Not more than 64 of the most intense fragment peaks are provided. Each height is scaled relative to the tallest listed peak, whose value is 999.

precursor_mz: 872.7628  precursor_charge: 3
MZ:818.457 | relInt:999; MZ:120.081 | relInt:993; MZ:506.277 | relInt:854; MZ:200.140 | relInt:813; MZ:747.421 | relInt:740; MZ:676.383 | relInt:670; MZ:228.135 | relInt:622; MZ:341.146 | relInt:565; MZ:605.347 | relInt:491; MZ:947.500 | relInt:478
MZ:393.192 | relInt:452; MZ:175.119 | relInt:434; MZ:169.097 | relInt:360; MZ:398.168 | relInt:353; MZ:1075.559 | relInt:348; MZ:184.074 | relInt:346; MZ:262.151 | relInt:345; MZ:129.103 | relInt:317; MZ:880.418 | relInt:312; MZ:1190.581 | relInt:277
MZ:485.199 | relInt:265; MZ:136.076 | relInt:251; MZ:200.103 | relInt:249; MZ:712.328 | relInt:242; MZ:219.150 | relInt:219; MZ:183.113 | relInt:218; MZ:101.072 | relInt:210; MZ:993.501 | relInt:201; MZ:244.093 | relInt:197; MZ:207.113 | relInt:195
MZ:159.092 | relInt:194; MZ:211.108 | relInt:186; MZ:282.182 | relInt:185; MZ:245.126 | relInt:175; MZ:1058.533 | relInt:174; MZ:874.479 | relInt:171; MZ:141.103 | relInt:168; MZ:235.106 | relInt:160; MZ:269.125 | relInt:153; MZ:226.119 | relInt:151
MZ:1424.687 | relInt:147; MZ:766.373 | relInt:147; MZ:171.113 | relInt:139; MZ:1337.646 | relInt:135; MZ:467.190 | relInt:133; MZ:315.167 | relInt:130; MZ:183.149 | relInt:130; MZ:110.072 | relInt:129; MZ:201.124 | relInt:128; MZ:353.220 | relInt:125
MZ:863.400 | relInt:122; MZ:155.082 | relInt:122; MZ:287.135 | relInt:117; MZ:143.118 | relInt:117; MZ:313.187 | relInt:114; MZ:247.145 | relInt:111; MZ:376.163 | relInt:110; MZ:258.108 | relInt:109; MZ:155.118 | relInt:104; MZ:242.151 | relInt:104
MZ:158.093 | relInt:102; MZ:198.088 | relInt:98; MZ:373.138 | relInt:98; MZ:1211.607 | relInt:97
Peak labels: y8 (818.46); imm F (120.08); y4 (506.28); a2 (200.14); y7 (747.42); y6 (676.38); b2 (228.14); int(PAGD) (341.15); y5 (605.35); y9 (947.50); y3 (393.19); y1 (175.12); int(PA) (169.10); y10 (1075.56); y2 (262.15); b10 (880.42); y11 (1190.58); int(AQ) (200.10); b8 (712.33); int(LS-H2O) (183.11); imm Q (101.07); b11 (993.50); int(DQ) (244.09); int(SF-CO) (207.11); b2-NH3 (211.11); int(PAI) (282.18); y2-NH3 (245.13); y10-NH3 (1058.53); int(PA-CO) (141.10); int(SF) (235.11); int(AQS-H2O) (269.13); int(GPA) (226.12); y13 (1424.69); int(AV) (171.11); y12 (1337.65); b3 (315.17); int(LS) (201.12); int(PAIA) (353.22); int(GP) (155.08); int(AQS) (287.14); int(AV-CO) (143.12); int(IAQ) (313.19); y3-NH3 (376.16); int(QE) (258.11); int(AAV) (242.15); y1-NH3 (158.09); int(DQE) (373.14)
Top candidate: NLSGPAGDPAIAQSFDQEAAAVLMSR
Confidence in the match: near certain
Theoretical neutral mass: 2615.2650 Da
Mass error: +0.6 ppm
Bonds covered: 18 of 25
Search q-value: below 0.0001
Source protein: Protein transport protein sec23 (sec23-1, Q9C284)
Species: Neurospora crassa

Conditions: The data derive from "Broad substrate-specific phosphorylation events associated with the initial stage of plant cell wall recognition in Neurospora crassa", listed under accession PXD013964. Sample organism: Neurospora crassa. Sample conditions: strain: FGSC 2489; genotype: wild type; medium: Vogel's salts, pre-grown on 2% sucrose; treatment: D-galacturonic acid + L-rhamnose; dose: 1 mM each; time: 2 minute. The proteins had been digested by trypsin. Note that the instrument was Q Exactive.